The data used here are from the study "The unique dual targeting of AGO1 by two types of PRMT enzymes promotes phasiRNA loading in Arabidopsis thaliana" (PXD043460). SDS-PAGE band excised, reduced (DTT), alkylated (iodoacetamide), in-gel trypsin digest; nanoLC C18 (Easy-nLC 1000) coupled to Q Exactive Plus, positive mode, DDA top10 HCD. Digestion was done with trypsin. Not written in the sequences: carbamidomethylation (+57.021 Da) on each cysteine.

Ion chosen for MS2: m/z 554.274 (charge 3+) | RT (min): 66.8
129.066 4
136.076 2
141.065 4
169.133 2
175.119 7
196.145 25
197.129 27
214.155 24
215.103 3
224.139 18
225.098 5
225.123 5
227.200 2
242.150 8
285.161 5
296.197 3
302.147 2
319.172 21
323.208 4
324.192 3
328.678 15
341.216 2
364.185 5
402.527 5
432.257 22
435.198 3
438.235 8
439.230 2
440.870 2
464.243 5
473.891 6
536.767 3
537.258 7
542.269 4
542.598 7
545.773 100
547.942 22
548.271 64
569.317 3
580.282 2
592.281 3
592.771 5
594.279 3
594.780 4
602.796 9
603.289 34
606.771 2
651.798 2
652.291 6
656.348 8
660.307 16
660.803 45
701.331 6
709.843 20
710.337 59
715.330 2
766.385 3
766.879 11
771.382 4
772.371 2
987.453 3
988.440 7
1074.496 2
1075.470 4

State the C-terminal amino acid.
It is arginine (R).

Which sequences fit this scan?
QLVDN[Deamidated]YRDSHLGSR
Match confidence: secure, 99%
Runners-up: nothing close

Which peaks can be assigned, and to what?
y9++	545.77
p-H2O+++	548.27
y12++	710.34
y11++	660.80
y10++	603.29
a2	214.16
y4	432.26
y3	319.17
b2-H2O	224.14
y6++	328.68
y13++	766.88
b2	242.15
b4-H2O	438.24
y6	656.35
b8-NH3	988.44
y1	175.12
y9-NH3++	537.26
y12-H2O++	701.33
y12+++	473.89
y11-NH3++	652.29
int. SH	225.10
y8++	464.24
y5++	285.16
b2-NH3	225.12
b3-H2O	323.21
b9-NH3	1075.47
y7	771.38
y10-NH3++	594.78
int. N[Deamidated]YR	435.20
b3-NH3	324.19
b8-H2O	987.45
int. VD	215.10
y5	569.32
y10-H2O++	594.28
y9-H2O++	536.77
b3	341.22
y3-NH3	302.15
imm Y	136.08
y11-H2O++	651.80
b9-H2O	1074.50
b10-NH3++	606.77
y11+++	440.87